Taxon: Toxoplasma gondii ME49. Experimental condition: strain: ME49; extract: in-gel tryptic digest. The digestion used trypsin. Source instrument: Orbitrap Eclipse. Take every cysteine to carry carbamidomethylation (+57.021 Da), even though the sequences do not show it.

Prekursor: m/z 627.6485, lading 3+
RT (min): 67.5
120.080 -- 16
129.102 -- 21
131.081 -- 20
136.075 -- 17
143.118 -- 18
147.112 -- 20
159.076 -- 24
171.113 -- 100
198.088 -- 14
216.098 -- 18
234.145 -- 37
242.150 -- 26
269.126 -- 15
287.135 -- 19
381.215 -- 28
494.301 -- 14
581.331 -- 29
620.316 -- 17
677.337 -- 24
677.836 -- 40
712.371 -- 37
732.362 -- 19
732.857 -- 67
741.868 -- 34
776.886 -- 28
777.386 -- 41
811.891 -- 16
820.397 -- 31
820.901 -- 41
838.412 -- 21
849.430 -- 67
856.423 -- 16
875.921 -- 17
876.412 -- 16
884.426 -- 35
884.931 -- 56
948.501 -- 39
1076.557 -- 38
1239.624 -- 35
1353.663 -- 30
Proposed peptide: LGASAQNYQVHMSLFSK
Probability correct: 0.99
Other contenders: nothing close
Modified residues: none; Chemical formula: C83H129N23O25S; Monoisotopic mass: 1879.9251 Da; Matched intensity: 96%; Bond coverage: 15 of 16; Protein's organism: Toxoplasma gondii; Measured neutral mass: 1879.924 Da
Ion assignments: 147.112 = y(1); 234.145 = y(2); 381.215 = y(3); 494.301 = y(4); 581.331 = y(5); 712.371 = y(6); 849.430 = y(7); 948.501 = y(8); 1076.557 = y(9); 1239.624 = y(10); 620.316 = y(10)^2; 1353.663 = y(11); 677.337 = y(11)^2; 776.886 = y(13)^2; 820.397 = y(14)^2; 884.426 = y(16)^2; 171.113 = b(2); 242.150 = b(3); 129.102 = y(1)-H2O; 732.362 = y(12)-H2O^2; 732.857 = y(12)-NH3^2; 811.891 = y(14)-NH3^2; 875.921 = y(16)-NH3^2; 741.868 = b(14)-H2O^2; 143.118 = a(2); 131.081 = int. AS-CO; 159.076 = int. AS; 198.088 = int. GAS-H2O; 216.098 = int. GAS; 269.126 = int. SAQ-H2O; 287.135 = int. SAQ; 120.080 = imm F; 136.075 = imm Y; 677.836 = y(11)^2+i; 777.386 = y(13)^2+i; 820.901 = y(14)^2+i; 884.931 = y(16)^2+i